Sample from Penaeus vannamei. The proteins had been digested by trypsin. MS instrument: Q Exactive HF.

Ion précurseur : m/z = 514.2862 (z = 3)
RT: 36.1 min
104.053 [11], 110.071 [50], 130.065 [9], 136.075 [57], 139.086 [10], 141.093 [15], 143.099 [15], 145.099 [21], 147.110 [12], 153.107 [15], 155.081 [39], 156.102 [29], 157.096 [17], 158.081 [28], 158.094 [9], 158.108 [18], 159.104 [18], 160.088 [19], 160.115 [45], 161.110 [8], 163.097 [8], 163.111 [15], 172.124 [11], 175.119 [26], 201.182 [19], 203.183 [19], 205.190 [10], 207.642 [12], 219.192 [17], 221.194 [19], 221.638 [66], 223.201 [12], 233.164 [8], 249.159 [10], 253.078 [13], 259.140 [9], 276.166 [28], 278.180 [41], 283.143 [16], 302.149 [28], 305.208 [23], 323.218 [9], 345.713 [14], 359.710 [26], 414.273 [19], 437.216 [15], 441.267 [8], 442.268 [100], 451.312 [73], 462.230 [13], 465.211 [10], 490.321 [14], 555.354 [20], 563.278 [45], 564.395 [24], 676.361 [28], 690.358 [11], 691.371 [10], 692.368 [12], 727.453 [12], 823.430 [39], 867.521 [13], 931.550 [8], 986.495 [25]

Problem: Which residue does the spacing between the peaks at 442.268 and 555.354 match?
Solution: The match is leucine or isoleucine (L/I): gap 113.086, residue mass 113.084.

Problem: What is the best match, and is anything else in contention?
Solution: (itraq8)-HIYFITGETR [0.99]

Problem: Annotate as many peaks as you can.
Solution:
442.268 → b1
221.638 → b1²⁺
136.075 → Y immonium
110.071 → H immonium
563.278 → y5
278.180 → b2²⁺
823.430 → y7
276.166 → y2
676.361 → y6
175.119 → y1
359.710 → b3²⁺
986.495 → y8
555.354 → b2
414.273 → a1
462.230 → y4
158.094 → y1-NH3
259.140 → y2-NH3